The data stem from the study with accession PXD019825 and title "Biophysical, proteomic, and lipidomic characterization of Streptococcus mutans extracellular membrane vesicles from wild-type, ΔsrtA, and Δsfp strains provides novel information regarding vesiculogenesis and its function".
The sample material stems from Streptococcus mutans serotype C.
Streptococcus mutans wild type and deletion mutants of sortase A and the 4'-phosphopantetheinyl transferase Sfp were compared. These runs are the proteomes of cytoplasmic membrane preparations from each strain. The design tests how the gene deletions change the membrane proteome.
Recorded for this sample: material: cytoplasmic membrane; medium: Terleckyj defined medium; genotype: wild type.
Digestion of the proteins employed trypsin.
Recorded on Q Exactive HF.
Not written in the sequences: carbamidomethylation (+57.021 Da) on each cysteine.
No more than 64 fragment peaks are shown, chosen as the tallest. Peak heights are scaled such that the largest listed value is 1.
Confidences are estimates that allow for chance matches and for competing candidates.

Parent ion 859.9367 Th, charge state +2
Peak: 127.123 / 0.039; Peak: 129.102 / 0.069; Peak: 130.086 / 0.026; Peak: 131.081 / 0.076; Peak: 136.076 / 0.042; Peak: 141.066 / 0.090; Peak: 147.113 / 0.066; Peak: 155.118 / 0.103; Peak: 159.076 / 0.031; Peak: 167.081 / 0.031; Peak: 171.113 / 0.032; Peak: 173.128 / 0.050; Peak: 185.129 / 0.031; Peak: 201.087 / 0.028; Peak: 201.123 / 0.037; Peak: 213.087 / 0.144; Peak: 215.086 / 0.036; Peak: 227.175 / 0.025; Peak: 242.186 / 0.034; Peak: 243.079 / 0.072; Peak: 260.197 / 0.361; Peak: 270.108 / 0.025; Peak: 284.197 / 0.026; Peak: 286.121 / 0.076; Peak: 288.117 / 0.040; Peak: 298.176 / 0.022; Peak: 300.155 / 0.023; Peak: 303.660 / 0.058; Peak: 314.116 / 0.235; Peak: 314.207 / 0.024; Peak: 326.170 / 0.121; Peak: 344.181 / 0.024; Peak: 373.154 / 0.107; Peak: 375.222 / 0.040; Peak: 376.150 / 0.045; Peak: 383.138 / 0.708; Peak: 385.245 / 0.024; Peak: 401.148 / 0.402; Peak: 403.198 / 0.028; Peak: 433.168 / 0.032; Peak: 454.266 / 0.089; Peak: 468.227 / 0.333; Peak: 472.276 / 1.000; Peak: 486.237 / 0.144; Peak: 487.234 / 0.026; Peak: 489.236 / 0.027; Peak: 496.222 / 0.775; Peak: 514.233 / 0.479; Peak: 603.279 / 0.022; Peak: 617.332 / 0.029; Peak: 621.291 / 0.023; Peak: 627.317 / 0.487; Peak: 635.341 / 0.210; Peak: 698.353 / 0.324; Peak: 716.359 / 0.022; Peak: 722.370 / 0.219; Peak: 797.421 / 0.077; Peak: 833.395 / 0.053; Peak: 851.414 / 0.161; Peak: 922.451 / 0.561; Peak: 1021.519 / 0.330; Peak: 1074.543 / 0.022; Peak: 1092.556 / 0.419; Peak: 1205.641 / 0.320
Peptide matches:
1. (-17.03)-QMASILAVAESYPDLK (prob. 99%)
Chemical formula: C77H123N17O25S | Calculated mass: 1717.8597 Da | Matched intensity: 92% | Bonds covered: 14 of 15 | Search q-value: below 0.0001 | Measured neutral mass: 1717.859 Da
Fragment matches: {"472.276": "y4", "496.222": "b5-H2O", "383.138": "b4-H2O", "922.451": "y8", "627.317": "b6", "514.233": "b5", "1092.556": "y10", "401.148": "b4", "260.197": "y2", "1021.519": "y9", "698.353": "b7", "1205.641": "y11", "314.116": "b3", "722.370": "y6", "635.341": "y5", "851.414": "y7", "213.087": "int PD", "486.237": "a5", "326.170": "int PDL", "373.154": "a4", "141.066": "int AS-H2O", "454.266": "y4-H2O", "797.421": "b8", "286.121": "a3", "131.081": "int AS-CO", "243.079": "b2", "129.102": "y1-H2O", "147.113": "y1", "833.395": "y7-H2O", "173.128": "int SI-CO", "376.150": "int YPD", "136.076": "imm Y", "288.117": "int AES", "375.222": "y3", "201.123": "int SI", "215.086": "a2", "242.186": "y2-H2O", "171.113": "int AV", "159.076": "int AS", "185.129": "int LA", "617.332": "y5-H2O", "403.198": "int MASI", "201.087": "int AE", "489.236": "int YPDL", "284.197": "int LAV", "130.086": "y1-NH3", "270.108": "int AES-H2O", "227.175": "int IL", "314.207": "int SIL", "385.245": "int ASIL", "300.155": "int VAE", "1074.543": "y10-H2O"}